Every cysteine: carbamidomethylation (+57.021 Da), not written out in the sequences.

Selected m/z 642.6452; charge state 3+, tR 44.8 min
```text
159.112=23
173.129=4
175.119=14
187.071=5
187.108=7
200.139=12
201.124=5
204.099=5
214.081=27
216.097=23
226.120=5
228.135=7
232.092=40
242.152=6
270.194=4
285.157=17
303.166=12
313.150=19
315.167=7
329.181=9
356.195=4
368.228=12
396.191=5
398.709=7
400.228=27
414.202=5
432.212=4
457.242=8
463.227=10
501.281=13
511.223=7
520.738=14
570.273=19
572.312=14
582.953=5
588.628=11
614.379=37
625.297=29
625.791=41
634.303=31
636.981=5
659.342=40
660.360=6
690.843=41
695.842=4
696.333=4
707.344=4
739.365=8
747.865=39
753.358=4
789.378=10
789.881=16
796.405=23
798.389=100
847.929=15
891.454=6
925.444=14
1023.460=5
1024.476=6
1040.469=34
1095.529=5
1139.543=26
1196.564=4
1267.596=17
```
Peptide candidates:
1) SGSVTNIQVDEHSATPQR [99%]
Mods: none
Chemical formula: C78H128N26O31
Explained intensity: 84%
Cleavages seen: 15 of 17
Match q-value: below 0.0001
Stretches of unproven order: S1-G2, P16-Q17
Peak assignments:
y1	175.119
y3	400.228
y4	501.281
y5	572.312
y7	796.405
y7^2	398.709
y8	925.444
y8^2	463.227
y9	1040.469
y9^2	520.738
y10	1139.543
y10^2	570.273
y12^2	690.843
y13^2	747.865
y14^2	798.389
y15^2	847.929
y16^2	891.454
b3	232.092
b5	432.212
b7	659.342
b12	1267.596
b12^2	634.303
y9-17	1023.460
y13-17^2	739.365
y14-18^2	789.378
y14-17^2	789.881
b3-18	214.081
b4-18	313.150
b5-18	414.202
b12-18^2	625.297
b12-17^2	625.791
a3	204.099
p-17^3	636.981
internal SV-28	159.112
internal VT-28	173.129
internal SV	187.108
internal NI-28	200.139
internal VT	201.124
internal TN	216.097
internal PQ	226.120
internal NI	228.135
internal VTN	315.167
internal TNI	329.181
internal NIQ	356.195
internal TNIQ	457.242

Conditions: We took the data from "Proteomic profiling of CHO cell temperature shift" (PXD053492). Species of origin: Cricetulus griseus. Sample conditions: strain: CHO-K1 (monoclonal antibody producing); material: cells; medium: SFM-II; treatment: temperature shift to 31 °C. Enzyme used for proteolysis: trypsin. The peptide ions were fragmented by HCD; the mass spectrometer was Orbitrap Eclipse.